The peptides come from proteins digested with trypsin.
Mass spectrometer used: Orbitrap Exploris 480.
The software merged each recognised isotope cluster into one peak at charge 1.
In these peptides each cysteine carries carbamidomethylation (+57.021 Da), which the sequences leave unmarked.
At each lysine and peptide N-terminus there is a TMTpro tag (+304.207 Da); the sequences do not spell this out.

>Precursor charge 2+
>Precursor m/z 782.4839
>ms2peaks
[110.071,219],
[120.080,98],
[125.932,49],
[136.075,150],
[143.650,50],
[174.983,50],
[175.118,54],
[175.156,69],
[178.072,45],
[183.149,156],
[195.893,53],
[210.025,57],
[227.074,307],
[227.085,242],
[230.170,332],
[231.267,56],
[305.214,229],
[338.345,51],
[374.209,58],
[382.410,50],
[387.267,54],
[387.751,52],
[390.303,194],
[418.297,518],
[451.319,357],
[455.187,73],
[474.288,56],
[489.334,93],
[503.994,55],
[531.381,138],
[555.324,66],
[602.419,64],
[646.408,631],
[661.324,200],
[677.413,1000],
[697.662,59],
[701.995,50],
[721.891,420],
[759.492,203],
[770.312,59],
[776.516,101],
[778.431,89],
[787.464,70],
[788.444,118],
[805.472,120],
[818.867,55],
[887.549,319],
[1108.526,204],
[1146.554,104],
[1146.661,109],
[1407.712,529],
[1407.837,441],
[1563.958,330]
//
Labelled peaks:
451.319: y1 +K
677.413: y3 +PE
805.472: y4 +Q
1146.661: y7 +LDI
418.297: b1 +I
531.381: b2 +L
646.408: b3 +D
759.492: b4 +I
887.549: b5 +Q
787.464: y4-H2O
788.444: y4-NH3
390.303: a1
1563.958: parent
305.214: intact tag
Match: ILDIQPEK, 99%
Chemical formula: C59[13C]14H124N12[15N]4O20
Precursor error: +0.2 ppm
Share of listed intensity explained: 47%
Cleavages seen: 6 of 7
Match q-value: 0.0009